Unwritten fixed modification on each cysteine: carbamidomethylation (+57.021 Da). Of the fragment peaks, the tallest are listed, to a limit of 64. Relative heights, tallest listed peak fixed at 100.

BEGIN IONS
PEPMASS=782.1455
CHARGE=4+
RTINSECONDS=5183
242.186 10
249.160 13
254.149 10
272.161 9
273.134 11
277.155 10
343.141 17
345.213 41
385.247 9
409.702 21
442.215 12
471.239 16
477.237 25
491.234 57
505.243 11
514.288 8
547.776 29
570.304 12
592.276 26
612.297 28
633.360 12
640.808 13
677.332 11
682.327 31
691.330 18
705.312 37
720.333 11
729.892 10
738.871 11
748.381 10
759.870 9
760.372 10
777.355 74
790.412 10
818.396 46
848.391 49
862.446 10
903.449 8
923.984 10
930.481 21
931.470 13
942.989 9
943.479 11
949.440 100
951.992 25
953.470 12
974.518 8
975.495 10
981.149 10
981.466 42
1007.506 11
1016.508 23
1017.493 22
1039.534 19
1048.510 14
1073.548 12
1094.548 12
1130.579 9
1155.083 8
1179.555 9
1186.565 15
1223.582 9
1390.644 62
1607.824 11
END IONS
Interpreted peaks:
345.213  y3
505.243  y4
592.276  y5
720.333  y6
777.355  y7
848.391  y8
949.440  y9
1048.510  y10
1179.555  y11
1390.644  y13
759.870  y14++
951.992  y18++
1016.508  y19++
981.149  y26+++
705.312  b6
818.396  b7
409.702  b7++
981.466  b8
491.234  b8++
1094.548  b9
547.776  b9++
1223.582  b10
612.297  b10++
640.808  b11++
691.330  b12++
1607.824  b14
1039.534  b18++
942.989  y18-H2O++
943.479  y18-NH3++
1007.506  y19-H2O++
682.327  b12-H2O++
738.871  b13-H2O++
1130.579  b20-H2O++
953.470  a8
242.186  LK internal
249.160  IY-CO internal
254.149  GTL-H2O internal
272.161  GTL internal
277.155  IY internal
343.141  PNM internal
385.247  GTLL internal
442.215  PNMV internal
471.239  KPNM internal
760.372  y14++ iso1
Best hit: ALMDHHIYLEGTLLKPNMVTAGQSCPTK
Posterior probability: 99%
Elemental formula: C136H221N37O41S3 | Precursor error: +0.7 ppm | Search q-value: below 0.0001 | Species: Nematostella vectensis | Observed mass: 3124.553 Da | Residues whose order the peaks leave open: A1-L2, M3-H6, P16-N17, P26-K28

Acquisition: Sample origin: Nematostella vectensis. Proteins were digested with trypsin. Instrument used: Q Exactive. Fragmentation used: HCD.